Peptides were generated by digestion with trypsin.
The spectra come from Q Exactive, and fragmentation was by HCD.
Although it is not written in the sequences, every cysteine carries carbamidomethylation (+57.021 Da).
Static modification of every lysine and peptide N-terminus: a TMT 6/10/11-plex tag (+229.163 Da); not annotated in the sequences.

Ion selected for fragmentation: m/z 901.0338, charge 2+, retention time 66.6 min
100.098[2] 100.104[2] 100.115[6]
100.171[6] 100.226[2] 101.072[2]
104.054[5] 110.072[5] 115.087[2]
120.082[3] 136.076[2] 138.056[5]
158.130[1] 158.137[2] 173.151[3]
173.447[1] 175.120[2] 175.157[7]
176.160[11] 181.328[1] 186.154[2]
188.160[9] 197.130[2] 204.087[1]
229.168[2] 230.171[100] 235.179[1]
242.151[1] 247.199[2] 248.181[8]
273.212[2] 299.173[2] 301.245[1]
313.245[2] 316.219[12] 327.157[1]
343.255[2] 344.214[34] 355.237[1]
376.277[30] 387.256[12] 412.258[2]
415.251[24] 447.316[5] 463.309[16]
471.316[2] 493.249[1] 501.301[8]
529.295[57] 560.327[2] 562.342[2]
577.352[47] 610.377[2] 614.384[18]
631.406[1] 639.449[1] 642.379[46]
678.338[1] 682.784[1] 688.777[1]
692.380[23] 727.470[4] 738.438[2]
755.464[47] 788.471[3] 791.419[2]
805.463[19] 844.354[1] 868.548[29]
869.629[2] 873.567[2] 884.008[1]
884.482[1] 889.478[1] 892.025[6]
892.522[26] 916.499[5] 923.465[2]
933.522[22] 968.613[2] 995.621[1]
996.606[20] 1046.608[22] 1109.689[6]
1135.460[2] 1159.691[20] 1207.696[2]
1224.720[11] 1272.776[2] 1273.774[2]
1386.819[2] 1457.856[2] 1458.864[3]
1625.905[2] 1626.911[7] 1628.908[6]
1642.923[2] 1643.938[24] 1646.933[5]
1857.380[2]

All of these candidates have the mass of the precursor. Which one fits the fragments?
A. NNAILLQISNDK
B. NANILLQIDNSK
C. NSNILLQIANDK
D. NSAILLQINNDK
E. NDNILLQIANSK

Option B.

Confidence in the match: almost certain, 99%
Peak annotations:
m/z 230.171: cleaved tag
m/z 529.295: b3+
m/z 577.352: y3+
m/z 755.464: b5+
m/z 642.379: b4+
m/z 344.214: b1+
m/z 376.277: y1+
m/z 868.548: b6+
m/z 892.522: precursor-NH3++
m/z 415.251: b2+
m/z 692.380: y4+
m/z 1046.608: y7+
m/z 933.522: y6+
m/z 996.606: b7+
m/z 1159.691: y8+
m/z 805.463: y5+
m/z 614.384: a4+
m/z 463.309: y2+
m/z 387.256: a2+
m/z 316.219: a1+
m/z 1224.720: b9+
m/z 501.301: a3+
m/z 892.025: precursor-H2O++
m/z 1109.689: b8+
m/z 916.499: y6-NH3+
m/z 727.470: a5+
m/z 1458.864: y11+ 13C
m/z 1386.819: y10+
m/z 1273.774: y9+ 13C
m/z 101.072: Q immonium
m/z 738.438: b5-NH3+
m/z 1457.856: y11+
m/z 560.327: y3-NH3+
m/z 968.613: a7+
m/z 1272.776: y9+
m/z 412.258: internal ANIL
m/z 299.173: internal ANI
m/z 1207.696: b9-NH3+
m/z 242.151: internal LQ
m/z 355.237: internal LLQ